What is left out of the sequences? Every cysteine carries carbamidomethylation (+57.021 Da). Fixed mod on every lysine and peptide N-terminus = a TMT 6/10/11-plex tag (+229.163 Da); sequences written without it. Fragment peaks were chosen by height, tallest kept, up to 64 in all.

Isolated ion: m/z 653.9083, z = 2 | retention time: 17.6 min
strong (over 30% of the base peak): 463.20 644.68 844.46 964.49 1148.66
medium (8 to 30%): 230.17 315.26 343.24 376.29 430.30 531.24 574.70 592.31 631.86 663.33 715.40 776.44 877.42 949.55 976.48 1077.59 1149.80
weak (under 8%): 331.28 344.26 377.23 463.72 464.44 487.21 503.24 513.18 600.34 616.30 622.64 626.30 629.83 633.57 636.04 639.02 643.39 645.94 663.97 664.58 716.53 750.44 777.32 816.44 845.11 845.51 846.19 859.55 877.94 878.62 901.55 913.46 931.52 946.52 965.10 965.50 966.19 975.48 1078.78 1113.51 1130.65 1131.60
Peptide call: ISTIAESK
Confidence in the match: 99%
Other contenders: none found
Precursor error: +8.5 ppm | Explained intensity: 57% | Bond coverage: 7 of 7 | Observed mass: 1305.802 Da | Specificity: one end was not made by the enzyme | Order not shown by the fragments: none
Ions assigned: 315.26 is a1 | 343.24 is b1 | 376.29 is y1 | 377.23 is y1 isotope | 430.30 is b2 | 463.20 is y2 | 513.18 is b3-H2O | 531.24 is b3 | 592.31 is y3 | 616.30 is a4 | 626.30 is b4-H2O | 644.68 is precursor-H2O++ | 663.33 is y4 | 715.40 is b5 | 716.53 is b5 isotope | 776.44 is y5 | 777.32 is y5 isotope | 816.44 is a6 | 844.46 is b6 | 859.55 is y6-H2O | 877.42 is y6 | 913.46 is b7-H2O | 931.52 is b7 | 946.52 is y7-H2O | 964.49 is y7

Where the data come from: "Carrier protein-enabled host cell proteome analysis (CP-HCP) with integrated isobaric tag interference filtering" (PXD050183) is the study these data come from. The biological material was derived from Escherichia coli. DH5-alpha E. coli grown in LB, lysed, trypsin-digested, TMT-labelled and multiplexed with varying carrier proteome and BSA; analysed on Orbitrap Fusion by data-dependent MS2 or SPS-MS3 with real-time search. The sample was digested using trypsin. How were the spectra acquired? On Orbitrap Fusion, using CID. The fragment scans are low resolution (about ±0.5 m/z).